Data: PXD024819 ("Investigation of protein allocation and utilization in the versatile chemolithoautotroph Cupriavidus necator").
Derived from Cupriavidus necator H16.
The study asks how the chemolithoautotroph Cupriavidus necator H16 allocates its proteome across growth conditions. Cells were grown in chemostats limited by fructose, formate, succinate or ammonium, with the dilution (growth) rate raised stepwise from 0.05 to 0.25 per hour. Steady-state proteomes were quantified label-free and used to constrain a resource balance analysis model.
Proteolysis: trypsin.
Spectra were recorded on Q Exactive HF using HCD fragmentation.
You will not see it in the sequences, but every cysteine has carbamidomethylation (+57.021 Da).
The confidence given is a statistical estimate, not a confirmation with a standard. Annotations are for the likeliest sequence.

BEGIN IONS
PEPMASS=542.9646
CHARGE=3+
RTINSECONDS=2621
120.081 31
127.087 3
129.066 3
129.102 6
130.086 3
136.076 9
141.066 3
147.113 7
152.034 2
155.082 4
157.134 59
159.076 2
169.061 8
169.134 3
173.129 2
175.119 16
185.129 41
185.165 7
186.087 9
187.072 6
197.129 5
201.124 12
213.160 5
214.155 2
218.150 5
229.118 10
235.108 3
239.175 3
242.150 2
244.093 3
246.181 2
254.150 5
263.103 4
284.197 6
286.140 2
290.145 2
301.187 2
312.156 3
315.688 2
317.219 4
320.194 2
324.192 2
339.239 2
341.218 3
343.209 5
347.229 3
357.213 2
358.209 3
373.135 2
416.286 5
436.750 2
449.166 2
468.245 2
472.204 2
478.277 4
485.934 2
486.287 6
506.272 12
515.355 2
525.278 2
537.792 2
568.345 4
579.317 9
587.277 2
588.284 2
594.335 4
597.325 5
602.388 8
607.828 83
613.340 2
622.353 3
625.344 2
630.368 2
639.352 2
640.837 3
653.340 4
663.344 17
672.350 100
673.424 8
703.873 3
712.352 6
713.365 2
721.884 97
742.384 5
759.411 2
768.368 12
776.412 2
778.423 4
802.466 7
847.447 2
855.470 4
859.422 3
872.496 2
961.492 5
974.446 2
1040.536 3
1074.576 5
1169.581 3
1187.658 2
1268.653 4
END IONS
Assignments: 175.119 = y1; 290.145 = y2; 630.368 = y5; 315.688 = y5^2+; 759.411 = y6; 872.496 = y7; 436.750 = y7^2+; 486.287 = y8^2+; 579.317 = y10^2+; 607.828 = y11^2+; 672.350 = y12^2+; 721.884 = y13^2+; 778.423 = y14^2+; 185.129 = b2; 284.197 = b3; 613.340 = y5-17; 742.384 = y6-17; 855.470 = y7-17; 663.344 = y12-18^2+; 713.365 = y13-17^2+; 157.134 = a2; 159.076 = EG-28 internal; 169.061 = EG-18 internal; 185.165 = LV-28 internal; 187.072 = EG internal; 201.124 = VE-28 internal; 213.160 = LV internal; 229.118 = VE internal; 244.093 = EGG internal; 286.140 = VEG internal; 373.135 = EGGE internal
Peptide matches:
  ALVEGGEVIEALRDR - 99%
Formula: C69H119N21O24; Share of listed intensity explained: 65%; Bond coverage: 11 of 14; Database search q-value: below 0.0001; Source protein: DNA-directed RNA polymerase subunit beta' (rpoC, Q0K607); Taxon: Cupriavidus necator
Likely co-fragmented peptide: RSVYFDFDSYTVK [z=3] - 147.113 = y1; 246.181 = y2; 343.209 = b3; 347.229 = y3; 506.272 = b4; 597.325 = y5; 653.340 = b5; 712.352 = y6; 768.368 = b6; 859.422 = y7; 974.446 = y8